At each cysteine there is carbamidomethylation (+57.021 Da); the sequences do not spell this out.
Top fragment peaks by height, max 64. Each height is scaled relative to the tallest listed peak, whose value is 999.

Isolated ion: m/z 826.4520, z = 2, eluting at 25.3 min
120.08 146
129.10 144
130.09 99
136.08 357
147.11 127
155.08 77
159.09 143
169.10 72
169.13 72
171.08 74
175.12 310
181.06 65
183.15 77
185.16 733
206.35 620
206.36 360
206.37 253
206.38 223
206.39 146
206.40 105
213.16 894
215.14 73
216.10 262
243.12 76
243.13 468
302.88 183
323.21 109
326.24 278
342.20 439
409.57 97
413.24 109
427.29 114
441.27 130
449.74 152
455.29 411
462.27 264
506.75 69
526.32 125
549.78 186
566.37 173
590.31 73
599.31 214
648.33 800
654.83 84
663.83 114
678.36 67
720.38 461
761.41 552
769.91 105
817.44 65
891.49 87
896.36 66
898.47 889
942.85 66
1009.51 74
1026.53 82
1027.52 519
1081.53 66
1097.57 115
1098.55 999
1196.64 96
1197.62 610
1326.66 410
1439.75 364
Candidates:
- LVLEVAQ(deam)HLGESTVR (99%)
PTMs: deamidation on Q7
Chemical formula: C72H122N20O24
Bond coverage: 11 of 14
Protein match: ATP synthase F(1) complex catalytic subunit beta, mitochondrial (Atp5f1b, P56480)
Neutral mass: 1650.889 Da
Order not fixed by the main ion series: G10-E11, S12-V14
Peak assignments:
y1 175.12
a2 185.16
b2 213.16
int(LE-CO) 215.14
int(LE) 243.13
b3 326.24
int(VLE) 342.20
int(LEVA) 413.24
a4 427.29
int(VLEV) 441.27
y8 2+ 449.74
b4 455.29
y4 462.27
y10 2+ 549.78
y11-H2O 2+ 590.31
y11 2+ 599.31
y6 648.33
y12-H2O 2+ 654.83
y12 2+ 663.83
y13 2+ 720.38
y7 761.41
y14 2+ 769.91
prec-H2O 2+ 817.44
b8 891.49
y8 898.47
y9-H2O 1009.51
y9 1027.52
y10-NH3 1081.53
y10 1098.55
y11 1197.62
y12 1326.66
y13 1439.75

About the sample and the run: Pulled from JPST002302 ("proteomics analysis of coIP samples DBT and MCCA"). The origin of the sample is Mus musculus. Recorded for this sample: treatment: anti-MCCA antibody pull-down. Proteins were cut into peptides with trypsin. Instrument = Q Exactive; fragmentation = HCD.